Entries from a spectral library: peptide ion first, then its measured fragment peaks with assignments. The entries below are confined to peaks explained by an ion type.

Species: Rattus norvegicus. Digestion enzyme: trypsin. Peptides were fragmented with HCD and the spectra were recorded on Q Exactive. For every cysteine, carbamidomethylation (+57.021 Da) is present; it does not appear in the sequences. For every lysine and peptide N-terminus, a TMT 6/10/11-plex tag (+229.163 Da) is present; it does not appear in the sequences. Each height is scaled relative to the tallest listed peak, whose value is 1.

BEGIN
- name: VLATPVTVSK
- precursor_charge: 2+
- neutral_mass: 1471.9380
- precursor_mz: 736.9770
Peak m/z,Height,label
1144.712,0.17,y_9
1031.631,0.13,y_8
1010.640,0.02,b_8
992.628,0.02,b_8-H2O
960.592,0.13,y_7
911.576,0.08,b_7
893.569,0.02,b_7-H2O
859.545,0.66,y_6
841.533,0.02,y_6-H2O
810.529,0.08,b_6
782.533,0.02,a_6
762.492,0.05,y_5
727.969,0.08,precursor-H2O²⁺
663.424,0.24,y_4
614.407,0.45,b_4
596.396,0.04,b_4-H2O
586.414,0.06,a_4
562.375,0.15,y_3
513.360,0.53,b_3
485.365,0.06,a_3
463.307,0.31,y_2
442.322,0.46,b_2
414.329,0.06,a_2
376.275,0.27,y_1
329.238,0.62,b_1
301.244,0.37,a_1
298.176,0.06,internal-TPV
280.166,0.05,internal-TPV-H2O
230.170,1.00,intact tag
197.129,0.02,internal-PV
169.134,0.05,internal-PV-CO
END
Confidence: 0.99

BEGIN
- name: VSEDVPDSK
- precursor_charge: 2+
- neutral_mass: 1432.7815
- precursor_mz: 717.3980
Peak m/z,Height,label
1105.556,0.12,y_8
1058.519,0.01,b_8
971.487,0.14,b_7
889.483,0.05,y_6
774.455,0.18,y_5
759.407,0.19,b_5
731.411,0.04,a_5
708.393,0.04,precursor-H2O²⁺
675.386,0.40,y_4
660.339,0.61,b_4
642.328,0.01,b_4-H2O
545.313,0.06,b_3
517.317,0.01,a_3
463.307,0.47,y_2
416.271,0.06,b_2
376.275,0.61,y_1
359.247,0.01,y_1-NH3
332.108,0.04,internal-SED
329.238,0.18,b_1
301.243,0.15,a_1
230.170,1.00,intact tag
END
Confidence: 0.99

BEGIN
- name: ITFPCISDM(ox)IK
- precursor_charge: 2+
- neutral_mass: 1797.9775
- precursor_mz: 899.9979
Peak m/z,Height,label
1456.726,0.05,y_10
1392.738,0.13,y_10-CH4SO
1355.681,0.02,y_9
1291.688,0.12,y_9-CH4SO
1246.624,0.06,b_9-CH4SO
1208.622,0.08,y_8
1163.597,0.20,b_8
1144.622,0.49,y_8-CH4SO
1047.564,0.07,y_7-CH4SO
961.533,0.08,b_6
933.539,0.05,a_6
887.534,0.06,y_6-CH4SO
867.997,0.81,precursor-CH4SO²⁺
848.452,0.10,b_5
838.449,0.04,y_5
820.458,0.05,a_5
774.457,0.19,y_5-CH4SO
687.423,0.07,y_4-CH4SO
636.394,0.08,y_3
591.370,0.36,b_3
573.358,0.15,b_3-H2O
573.234,0.05,internal-PCISD
572.397,0.46,y_3-CH4SO
563.375,0.21,a_3
489.358,0.08,y_2
444.302,0.58,b_2
426.291,0.09,b_2-H2O
416.306,0.07,a_2
376.276,0.40,y_1
371.175,0.04,internal-PCI
343.254,0.49,b_1
315.259,0.38,a_1
258.090,0.11,internal-PC
230.170,1.00,intact tag
120.081,0.04,immonium F
END
Confidence: 0.99